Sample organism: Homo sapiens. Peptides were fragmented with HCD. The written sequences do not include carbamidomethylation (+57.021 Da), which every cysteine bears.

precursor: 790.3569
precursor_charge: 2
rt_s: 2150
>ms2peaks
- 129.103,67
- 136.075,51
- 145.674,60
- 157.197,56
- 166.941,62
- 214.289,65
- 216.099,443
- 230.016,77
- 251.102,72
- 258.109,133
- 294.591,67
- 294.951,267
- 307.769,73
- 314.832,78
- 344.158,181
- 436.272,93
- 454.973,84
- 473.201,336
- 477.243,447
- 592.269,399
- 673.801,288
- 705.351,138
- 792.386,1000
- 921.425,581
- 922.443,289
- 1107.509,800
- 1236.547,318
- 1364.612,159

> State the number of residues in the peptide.
The peptide has 13 residues.

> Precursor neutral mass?
Computed: 1578.699 Da. Method: (m/z − 1.00728) × 2.

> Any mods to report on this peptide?
No.

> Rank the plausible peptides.
SQQEWESLDSSQR
Confidence in the match: confident

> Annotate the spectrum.
b2 at 216.099; QE internal at 258.109; b3 at 344.158; b4 at 473.201; y4 at 477.243; y5 at 592.269; y11-H2O^2 at 673.801; y6 at 705.351; y7 at 792.386; y8 at 921.425; y9 at 1107.509; y10 at 1236.547; y11 at 1364.612

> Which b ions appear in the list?
b2, b3 and b4.